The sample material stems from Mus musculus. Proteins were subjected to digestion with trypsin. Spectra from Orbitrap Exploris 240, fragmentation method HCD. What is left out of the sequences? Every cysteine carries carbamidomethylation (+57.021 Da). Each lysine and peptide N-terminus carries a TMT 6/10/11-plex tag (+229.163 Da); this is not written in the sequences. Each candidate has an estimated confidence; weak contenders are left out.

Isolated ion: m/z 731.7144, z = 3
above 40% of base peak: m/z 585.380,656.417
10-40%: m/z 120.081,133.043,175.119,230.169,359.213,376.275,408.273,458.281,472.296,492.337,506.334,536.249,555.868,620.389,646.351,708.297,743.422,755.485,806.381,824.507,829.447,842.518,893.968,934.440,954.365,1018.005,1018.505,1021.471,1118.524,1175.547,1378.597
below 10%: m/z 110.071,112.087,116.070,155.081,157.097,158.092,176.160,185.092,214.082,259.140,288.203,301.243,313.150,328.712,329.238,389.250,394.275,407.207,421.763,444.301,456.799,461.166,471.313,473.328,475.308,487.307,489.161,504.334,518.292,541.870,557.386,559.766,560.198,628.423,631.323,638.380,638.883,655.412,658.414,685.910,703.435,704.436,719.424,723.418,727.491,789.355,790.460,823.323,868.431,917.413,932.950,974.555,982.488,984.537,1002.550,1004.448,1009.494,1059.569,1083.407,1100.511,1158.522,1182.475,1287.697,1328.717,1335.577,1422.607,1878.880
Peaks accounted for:
mz,ion
175.119,y1 +R
407.207,y3 +MT
536.249,y4 +E
708.297,y6 +GD
823.323,y7 +D
954.365,y8 +M
1083.407,y9 +E
1182.475,y10 +V
1378.597,y12 +PV
868.431,y13++ +K
932.950,y14++ +E
329.238,b1 +V
458.281,b2 +E
408.273,b3++ +K
456.799,b4++ +P
506.334,b5++ +V
555.868,b6++ +V
620.389,b7++ +E
685.910,b8++ +M
743.422,b9++ +D
829.447,b11++ +GD
893.968,b12++ +E
158.092,y1-NH3
259.140,y2-NH3
301.243,a1
112.087,immonium R-NH3
230.169,tag ion
Call: VEKPVVEMDGDEMTR, 0.99
Modified residues: only the fixed ones
Formula: C87[13C]8H159N21[15N]2O31S2
Precursor error: -0.4 ppm
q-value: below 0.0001
Protein: Isocitrate dehydrogenase [NADP], mitochondrial (Idh2, P54071)
Organism: Mus musculus
Observed mass: 2192.121 Da